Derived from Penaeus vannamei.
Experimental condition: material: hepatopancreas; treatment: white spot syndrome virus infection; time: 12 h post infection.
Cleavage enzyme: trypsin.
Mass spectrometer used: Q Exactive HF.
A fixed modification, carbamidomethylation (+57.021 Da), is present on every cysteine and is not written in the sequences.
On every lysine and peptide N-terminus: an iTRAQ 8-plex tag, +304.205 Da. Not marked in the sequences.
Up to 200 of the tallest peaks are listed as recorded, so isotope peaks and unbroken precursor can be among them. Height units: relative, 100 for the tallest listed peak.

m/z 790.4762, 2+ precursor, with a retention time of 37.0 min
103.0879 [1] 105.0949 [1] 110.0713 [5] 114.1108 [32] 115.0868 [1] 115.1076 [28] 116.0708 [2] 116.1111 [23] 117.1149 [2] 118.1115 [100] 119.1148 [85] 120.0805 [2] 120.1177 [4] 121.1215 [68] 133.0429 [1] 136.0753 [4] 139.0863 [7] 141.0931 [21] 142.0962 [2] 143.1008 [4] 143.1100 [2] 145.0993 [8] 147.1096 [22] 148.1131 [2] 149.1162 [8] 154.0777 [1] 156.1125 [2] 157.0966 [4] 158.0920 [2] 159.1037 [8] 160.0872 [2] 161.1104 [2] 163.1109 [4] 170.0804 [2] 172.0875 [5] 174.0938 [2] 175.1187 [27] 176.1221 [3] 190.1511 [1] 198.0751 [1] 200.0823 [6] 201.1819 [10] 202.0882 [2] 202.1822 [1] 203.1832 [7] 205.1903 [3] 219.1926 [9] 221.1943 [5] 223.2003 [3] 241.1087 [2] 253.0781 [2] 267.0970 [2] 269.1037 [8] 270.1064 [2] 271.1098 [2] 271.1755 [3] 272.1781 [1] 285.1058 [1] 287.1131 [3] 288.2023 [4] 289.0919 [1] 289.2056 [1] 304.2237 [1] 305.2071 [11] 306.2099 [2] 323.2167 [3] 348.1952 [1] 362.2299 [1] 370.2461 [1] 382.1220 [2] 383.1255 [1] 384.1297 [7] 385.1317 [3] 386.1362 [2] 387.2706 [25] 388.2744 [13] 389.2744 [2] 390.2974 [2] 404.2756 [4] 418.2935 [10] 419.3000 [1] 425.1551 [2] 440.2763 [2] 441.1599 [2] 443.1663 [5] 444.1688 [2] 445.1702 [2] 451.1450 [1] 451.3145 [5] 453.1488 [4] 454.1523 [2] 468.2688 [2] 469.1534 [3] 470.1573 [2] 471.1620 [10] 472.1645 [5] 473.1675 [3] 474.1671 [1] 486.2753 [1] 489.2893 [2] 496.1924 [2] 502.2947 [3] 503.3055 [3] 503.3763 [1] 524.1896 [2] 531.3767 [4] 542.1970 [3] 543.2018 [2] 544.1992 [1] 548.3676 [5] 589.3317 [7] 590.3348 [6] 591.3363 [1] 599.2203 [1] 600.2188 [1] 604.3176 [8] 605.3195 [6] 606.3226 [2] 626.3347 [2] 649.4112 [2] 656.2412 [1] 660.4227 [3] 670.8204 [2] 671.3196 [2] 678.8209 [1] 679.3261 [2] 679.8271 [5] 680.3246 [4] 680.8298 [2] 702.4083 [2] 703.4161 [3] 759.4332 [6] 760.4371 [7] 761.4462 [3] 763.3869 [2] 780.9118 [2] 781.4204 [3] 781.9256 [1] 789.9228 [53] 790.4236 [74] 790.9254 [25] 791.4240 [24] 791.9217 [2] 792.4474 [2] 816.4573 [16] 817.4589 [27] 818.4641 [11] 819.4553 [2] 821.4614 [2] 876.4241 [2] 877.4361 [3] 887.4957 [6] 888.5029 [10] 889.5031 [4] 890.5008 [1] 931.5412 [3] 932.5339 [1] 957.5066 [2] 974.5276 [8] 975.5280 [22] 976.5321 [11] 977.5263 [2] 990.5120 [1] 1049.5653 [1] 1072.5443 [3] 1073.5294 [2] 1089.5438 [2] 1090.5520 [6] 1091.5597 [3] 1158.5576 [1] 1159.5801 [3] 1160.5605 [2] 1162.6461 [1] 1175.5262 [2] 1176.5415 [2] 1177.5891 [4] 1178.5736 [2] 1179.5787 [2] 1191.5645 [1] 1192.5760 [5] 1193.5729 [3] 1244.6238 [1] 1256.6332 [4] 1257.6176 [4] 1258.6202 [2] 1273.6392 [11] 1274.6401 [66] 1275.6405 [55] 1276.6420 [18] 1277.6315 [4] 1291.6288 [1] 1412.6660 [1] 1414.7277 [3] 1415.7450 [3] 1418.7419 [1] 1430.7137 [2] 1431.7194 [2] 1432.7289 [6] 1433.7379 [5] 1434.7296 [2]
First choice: LIEVGDTPK
Reliability: 45%
Alternative assignments: IIEVGDTPK (45%)
Measured neutral mass: 1578.938 Da
Annotated peaks, taking the likeliest candidate: 114.1108 reporter, 115.1076 reporter, 116.1111 reporter, 117.1149 reporter, 118.1115 reporter, 119.1148 reporter, 120.1177 reporter, 121.1215 reporter, 390.2974 a1+, 418.2935 b1+, 419.3000 b1+ 13C, 451.3145 y1+, 531.3767 b2+, 548.3676 y2+, 649.4112 y3+, 660.4227 b3+, 821.4614 y5+, 931.5412 b6+, 1049.5653 y7+, 1162.6461 y8+